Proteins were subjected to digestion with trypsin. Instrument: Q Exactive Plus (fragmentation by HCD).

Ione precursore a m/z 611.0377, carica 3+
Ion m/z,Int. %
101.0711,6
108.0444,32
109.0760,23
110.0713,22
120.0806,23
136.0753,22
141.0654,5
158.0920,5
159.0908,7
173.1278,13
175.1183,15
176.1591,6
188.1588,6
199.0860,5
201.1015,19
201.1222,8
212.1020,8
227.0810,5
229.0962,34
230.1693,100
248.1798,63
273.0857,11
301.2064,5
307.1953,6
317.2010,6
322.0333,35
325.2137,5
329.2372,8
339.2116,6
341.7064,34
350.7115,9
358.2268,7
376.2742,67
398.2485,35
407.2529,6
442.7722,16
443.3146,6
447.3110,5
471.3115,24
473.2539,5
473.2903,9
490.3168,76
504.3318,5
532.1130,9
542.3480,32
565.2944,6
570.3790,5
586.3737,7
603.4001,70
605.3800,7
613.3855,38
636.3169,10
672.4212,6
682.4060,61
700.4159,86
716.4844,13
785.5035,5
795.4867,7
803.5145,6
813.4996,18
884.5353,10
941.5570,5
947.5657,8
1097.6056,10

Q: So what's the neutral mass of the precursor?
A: 1830.091 Da = 3 × (m/z − 1.00728).

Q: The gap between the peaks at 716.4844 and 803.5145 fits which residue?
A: Between the peaks lies a gap of 87.0301, matching serine (S), for which the residue mass is 87.0320.

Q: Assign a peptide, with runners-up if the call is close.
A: (tmt)-AGLAASIAGSSIINK(tmt)
P(correct): 99%

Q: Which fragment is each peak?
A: {"intact tag": 230.1693, "b6": 700.4159, "y2": 490.3168, "y3": 603.4001, "y1": 376.2742, "b6-H2O": 682.4060, "b5": 613.3855, "b4": 542.3480, "b3": 471.3115, "b7": 813.4996, "internal SI-CO": 173.1278, "y4": 716.4844, "b11-H2O": 1097.6056, "b8": 884.5353, "y2-NH3": 473.2903, "internal SI": 201.1222, "y7": 947.5657, "b7-H2O": 795.4867, "b2": 358.2268, "y3-NH3": 586.3737, "y5": 803.5145, "a3": 443.3146, "a6": 672.4212, "y5-H2O": 785.5035, "b1": 301.2064, "b9": 941.5570}

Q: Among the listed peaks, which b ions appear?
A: b1, b2, b3, b4, b5, b6, b7, b8 and b9.